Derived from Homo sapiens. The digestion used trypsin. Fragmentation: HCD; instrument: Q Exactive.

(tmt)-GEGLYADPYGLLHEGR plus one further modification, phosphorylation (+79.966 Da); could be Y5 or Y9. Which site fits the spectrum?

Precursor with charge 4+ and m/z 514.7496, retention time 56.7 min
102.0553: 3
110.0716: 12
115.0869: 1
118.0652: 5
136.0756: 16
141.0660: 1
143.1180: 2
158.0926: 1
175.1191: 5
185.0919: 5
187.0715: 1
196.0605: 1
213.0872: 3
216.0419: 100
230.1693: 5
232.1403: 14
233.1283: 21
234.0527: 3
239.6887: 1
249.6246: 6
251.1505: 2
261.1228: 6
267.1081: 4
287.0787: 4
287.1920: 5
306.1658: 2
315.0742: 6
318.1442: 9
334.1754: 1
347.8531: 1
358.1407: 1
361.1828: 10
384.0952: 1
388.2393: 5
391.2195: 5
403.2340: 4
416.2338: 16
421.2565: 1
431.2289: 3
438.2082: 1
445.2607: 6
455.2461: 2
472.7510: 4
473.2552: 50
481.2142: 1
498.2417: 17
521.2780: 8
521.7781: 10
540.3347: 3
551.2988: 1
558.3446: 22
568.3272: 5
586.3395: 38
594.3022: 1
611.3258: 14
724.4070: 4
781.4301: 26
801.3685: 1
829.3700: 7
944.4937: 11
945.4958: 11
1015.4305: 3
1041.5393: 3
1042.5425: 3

The peptide is (tmt)-GEGLY(ph)ADPYGLLHEGR, with the modification on Y5. The ion evidence from y9^2 at 521.2780, b5 at 829.3700 and y8 at 944.4937 matches a modified Y5 and not a modification on Y9.

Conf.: near certain
Labelled peaks:
216.0419	Imm-Y(ph)
473.2552	b3
586.3395	b4
781.4301	y7
558.3446	a4
233.1283	int PY-CO
498.2417	y4
136.0756	Imm-Y
416.2338	b2
232.1403	y2
611.3258	y5
110.0716	Imm-H
945.4958	y8 isotope
944.4937	y8
361.1828	y3
521.7781	y9^2 isotope
318.1442	int PYG
521.2780	y9^2
829.3700	b5
445.2607	a3
249.6246	y4^2
261.1228	int PY
315.0742	int Y(ph)A
388.2393	a2
568.3272	b4-H2O
391.2195	y7^2
185.0919	int DP-CO
287.1920	b1
175.1191	y1
230.1693	whole tag
267.1081	int HE
724.4070	y6
287.0787	int Y(ph)A-CO
472.7510	y8^2
1042.5425	y9 isotope
213.0872	int DP
102.0553	Imm-E
1041.5393	y9
431.2289	int PYGL
1015.4305	b7
306.1658	y5^2
455.2461	b3-H2O
251.1505	int LH
187.0715	int EG
347.8531	y9^3
801.3685	a5
334.1754	int YGL
421.2565	int GLLH
594.3022	y5-NH3
158.0926	y1-NH3
481.2142	y4-NH3